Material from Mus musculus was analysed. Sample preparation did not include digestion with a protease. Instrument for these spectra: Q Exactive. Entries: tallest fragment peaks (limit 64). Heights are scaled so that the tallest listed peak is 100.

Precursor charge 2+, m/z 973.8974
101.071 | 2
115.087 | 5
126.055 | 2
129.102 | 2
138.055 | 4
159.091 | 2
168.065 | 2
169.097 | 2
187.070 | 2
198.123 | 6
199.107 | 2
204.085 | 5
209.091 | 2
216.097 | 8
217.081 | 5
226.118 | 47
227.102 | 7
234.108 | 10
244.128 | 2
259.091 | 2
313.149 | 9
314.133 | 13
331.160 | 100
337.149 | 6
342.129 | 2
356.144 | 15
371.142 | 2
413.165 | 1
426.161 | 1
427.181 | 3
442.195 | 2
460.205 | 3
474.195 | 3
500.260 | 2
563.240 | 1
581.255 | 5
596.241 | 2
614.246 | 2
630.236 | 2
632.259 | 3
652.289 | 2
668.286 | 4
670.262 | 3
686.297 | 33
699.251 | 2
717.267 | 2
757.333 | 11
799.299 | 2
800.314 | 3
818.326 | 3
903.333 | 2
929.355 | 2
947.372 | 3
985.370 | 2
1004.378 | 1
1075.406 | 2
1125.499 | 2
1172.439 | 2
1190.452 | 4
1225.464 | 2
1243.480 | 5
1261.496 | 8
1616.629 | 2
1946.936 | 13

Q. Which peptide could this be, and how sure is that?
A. WTADSAGEEGGEAPEEPQS
Assignment confidence: 99%

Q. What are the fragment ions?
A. y2 (234.11) | y3 (331.16) | y4 (460.21) | y6 (686.30) | y7 (757.33) | b4 (474.20) | b6 (632.26) | b8 (818.33) | b9 (947.37) | b10 (1004.38) | b12 (1190.45) | b13 (1261.50) | b16 (1616.63) | y2-H2O (216.10) | y2-NH3 (217.08) | y3-H2O (313.15) | y3-NH3 (314.13) | y4-H2O (442.20) | y6-H2O (668.29) | b6-H2O (614.25) | b8-H2O (800.31) | b9-H2O (929.36) | b12-H2O (1172.44) | b13-H2O (1243.48) | internal-AP (169.10) | internal-AD (187.07) | internal-PQ-CO (198.12) | internal-PE-CO (199.11) | internal-PE-H2O (209.09) | internal-PQ (226.12) | internal-PE (227.10) | internal-EE (259.09) | internal-PEE (356.14) | internal-EAPE (427.18) | internal-PEEPQ (581.26) | Q immonium (101.07) | W immonium (159.09)

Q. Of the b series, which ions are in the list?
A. b4, b6, b8, b9, b10, b12, b13 and b16.